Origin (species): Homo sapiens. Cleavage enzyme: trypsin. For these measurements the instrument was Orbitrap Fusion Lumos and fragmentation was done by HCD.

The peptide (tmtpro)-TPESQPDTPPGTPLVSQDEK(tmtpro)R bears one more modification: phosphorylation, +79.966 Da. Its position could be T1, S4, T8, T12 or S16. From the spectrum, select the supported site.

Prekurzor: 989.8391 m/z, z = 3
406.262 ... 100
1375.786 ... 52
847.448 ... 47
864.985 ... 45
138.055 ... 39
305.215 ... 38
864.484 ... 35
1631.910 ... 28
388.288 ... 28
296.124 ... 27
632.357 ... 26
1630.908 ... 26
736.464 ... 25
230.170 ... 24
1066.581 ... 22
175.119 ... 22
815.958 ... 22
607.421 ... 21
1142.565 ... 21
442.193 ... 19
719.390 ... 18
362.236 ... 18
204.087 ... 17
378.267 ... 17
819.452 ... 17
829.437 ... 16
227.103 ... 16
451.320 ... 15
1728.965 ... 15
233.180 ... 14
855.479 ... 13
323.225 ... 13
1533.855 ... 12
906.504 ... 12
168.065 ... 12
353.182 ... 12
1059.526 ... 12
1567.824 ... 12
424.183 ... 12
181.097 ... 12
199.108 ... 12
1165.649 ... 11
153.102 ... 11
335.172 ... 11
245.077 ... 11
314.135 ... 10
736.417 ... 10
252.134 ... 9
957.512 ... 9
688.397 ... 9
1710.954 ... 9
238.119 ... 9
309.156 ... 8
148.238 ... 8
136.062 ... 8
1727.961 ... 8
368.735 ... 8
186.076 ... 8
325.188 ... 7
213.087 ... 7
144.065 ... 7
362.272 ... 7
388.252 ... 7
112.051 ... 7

Placement on T8 fits b4 at 719.390, b5 at 847.448 and b7 at 1059.526; placement on S4 does not. The observation of y12(2+) at 815.958, y13(2+) at 864.484 and y12 at 1630.908 is consistent with T8 and inconsistent with T12. Localization to T8 is in line with b1 at 406.262, b3 at 632.357 and b5 at 847.448; localization to T1 is not. It sits on T8: (tmtpro)-TPESQPDT(ph)PPGTPLVSQDEK(tmtpro)R.

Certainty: high, 99%
Assigned peaks: {"175.119": "y1", "607.421": "y2", "736.464": "y3", "368.735": "y3(2+)", "1066.581": "y6", "1165.649": "y7", "1375.786": "y9", "688.397": "y9(2+)", "1533.855": "y11", "1630.908": "y12", "815.958": "y12(2+)", "1727.961": "y13", "864.484": "y13(2+)", "406.262": "b1", "632.357": "b3", "719.390": "b4", "847.448": "b5", "1059.526": "b7", "855.479": "y13-H2O(2+)", "829.437": "b5-H2O", "1142.565": "b8-H3PO4", "378.267": "a1", "819.452": "a5", "181.097": "internal-TP-H2O", "199.108": "internal-TP", "213.087": "internal-PD", "227.103": "internal-PE", "245.077": "internal-DE", "252.134": "internal-PPG", "296.124": "internal-PES-H2O", "314.135": "internal-PES", "353.182": "internal-PPGT", "442.193": "internal-PESQ", "305.215": "cleaved tag", "864.985": "y13(2+) iso1", "1631.910": "y12 iso1", "1728.965": "y13 iso1"}